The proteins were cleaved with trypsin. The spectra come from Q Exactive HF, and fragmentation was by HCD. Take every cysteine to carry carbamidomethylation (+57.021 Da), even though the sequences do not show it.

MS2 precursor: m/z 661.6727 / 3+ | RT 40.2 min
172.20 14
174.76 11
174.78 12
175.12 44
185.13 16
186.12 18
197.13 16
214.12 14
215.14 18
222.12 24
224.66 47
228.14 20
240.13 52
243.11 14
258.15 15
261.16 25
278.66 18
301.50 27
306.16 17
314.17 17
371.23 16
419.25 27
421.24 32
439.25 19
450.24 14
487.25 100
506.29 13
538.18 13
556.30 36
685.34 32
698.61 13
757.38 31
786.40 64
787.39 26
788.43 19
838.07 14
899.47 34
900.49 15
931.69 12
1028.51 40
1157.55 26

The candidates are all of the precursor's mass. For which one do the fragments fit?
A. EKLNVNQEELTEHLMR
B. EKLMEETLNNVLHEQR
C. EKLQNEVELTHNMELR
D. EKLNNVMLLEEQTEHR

A

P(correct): 0.99
What each peak is:
y_1 175.12
y_2 306.16
y_3 419.25
y_4 556.30
y_4 2+ 278.66
y_5 685.34
y_6 786.40
y_7 899.47
y_7 2+ 450.24
y_8 1028.51
y_9 1157.55
b_2 258.15
b_3 371.23
b_2-H2O 240.13
int NV-CO 186.12
int LT-H2O 197.13
int NV 214.12
int LT 215.14
int LN 228.14
int NQ 243.11